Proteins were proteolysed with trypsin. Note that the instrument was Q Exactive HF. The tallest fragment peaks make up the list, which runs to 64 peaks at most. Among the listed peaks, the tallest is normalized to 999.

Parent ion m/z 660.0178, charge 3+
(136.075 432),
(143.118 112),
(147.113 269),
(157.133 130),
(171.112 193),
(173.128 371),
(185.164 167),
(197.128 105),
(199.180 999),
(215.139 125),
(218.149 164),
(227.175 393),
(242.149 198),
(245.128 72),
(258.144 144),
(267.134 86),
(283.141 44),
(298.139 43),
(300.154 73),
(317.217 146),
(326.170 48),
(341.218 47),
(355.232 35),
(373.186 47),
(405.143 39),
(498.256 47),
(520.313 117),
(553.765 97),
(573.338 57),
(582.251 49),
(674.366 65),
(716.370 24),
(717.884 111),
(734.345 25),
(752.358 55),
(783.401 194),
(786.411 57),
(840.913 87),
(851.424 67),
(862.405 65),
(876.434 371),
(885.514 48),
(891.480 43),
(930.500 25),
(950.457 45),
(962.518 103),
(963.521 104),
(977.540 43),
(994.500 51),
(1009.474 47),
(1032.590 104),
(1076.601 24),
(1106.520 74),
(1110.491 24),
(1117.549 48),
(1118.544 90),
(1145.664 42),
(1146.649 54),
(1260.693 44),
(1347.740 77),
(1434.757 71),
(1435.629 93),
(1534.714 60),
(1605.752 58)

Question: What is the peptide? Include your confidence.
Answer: LIADMSSDIFSRPIDVAK
Confidence: 99%
Other candidates: nothing close

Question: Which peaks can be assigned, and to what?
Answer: a2 = 199.180 | b2 = 227.175 | y16²⁺ = 876.434 | y1 = 147.113 | y14²⁺ = 783.401 | int(VA) = 171.112 | y2 = 218.149 | y3 = 317.217 | int(VA-CO) = 143.118 | y13²⁺ = 717.884 | y9 = 1032.590 | y15²⁺ = 840.913 | int(IAD) = 300.154 | y13 = 1434.757 | y12²⁺ = 674.366 | y10²⁺ = 573.338 | int(PID) = 326.170 | y8 = 885.514 | y11 = 1260.693 | y10 = 1145.664 | int(ADMS) = 405.143

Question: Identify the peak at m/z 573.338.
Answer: Identity of m/z 573.338: y10²⁺ - the last 10 residues (IFSRPIDVAK), charge 2+.

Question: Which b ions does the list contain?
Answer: b2.

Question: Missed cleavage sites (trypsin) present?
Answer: None were missed.